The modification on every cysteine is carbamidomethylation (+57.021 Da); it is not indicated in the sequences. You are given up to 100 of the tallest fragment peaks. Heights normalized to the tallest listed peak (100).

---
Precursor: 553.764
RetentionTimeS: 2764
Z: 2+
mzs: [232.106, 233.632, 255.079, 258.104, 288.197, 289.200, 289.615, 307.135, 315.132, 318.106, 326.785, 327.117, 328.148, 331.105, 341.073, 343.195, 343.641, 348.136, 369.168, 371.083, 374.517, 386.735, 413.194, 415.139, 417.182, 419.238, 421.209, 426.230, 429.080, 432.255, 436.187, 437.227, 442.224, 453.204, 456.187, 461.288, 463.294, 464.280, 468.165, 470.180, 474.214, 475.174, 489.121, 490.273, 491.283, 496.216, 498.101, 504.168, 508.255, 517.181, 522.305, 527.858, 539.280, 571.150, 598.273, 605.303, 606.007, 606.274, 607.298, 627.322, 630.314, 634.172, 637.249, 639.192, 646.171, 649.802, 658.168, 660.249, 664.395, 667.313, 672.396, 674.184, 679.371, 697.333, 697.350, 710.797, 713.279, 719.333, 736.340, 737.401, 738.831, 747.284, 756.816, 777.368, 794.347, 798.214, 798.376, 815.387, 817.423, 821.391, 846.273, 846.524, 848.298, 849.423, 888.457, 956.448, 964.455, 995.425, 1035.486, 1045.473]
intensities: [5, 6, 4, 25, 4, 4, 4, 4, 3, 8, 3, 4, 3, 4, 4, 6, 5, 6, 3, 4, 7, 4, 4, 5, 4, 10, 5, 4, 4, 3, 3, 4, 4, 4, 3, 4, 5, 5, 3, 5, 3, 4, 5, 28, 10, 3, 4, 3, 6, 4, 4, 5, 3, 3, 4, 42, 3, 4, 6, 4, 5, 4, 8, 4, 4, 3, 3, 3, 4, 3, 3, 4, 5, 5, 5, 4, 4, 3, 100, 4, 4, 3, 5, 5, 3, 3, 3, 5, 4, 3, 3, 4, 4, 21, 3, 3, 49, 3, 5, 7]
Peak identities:
288.197,y2
419.238,y3
490.273,y4
605.303,y5
736.340,y6
849.423,y7
964.455,y8
1035.486,y9
258.104,b3
474.214,y8-NH3++
318.106,int(MDA)
Possible identities:
#1 AADIMDAMLR [secure]
PTMs: none
Formula: C45H79N13O15S2
Intensity explained: 44%
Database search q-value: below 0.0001
Measured neutral mass: 1105.513 Da
Order not shown by the fragments: L9-R10

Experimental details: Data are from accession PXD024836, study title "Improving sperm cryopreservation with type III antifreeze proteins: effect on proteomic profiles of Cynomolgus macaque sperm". Conditions of this sample: organism: Macaca fascicularis; material: sperm. The peptides result from digestion with trypsin. Instrument = timsTOF Pro.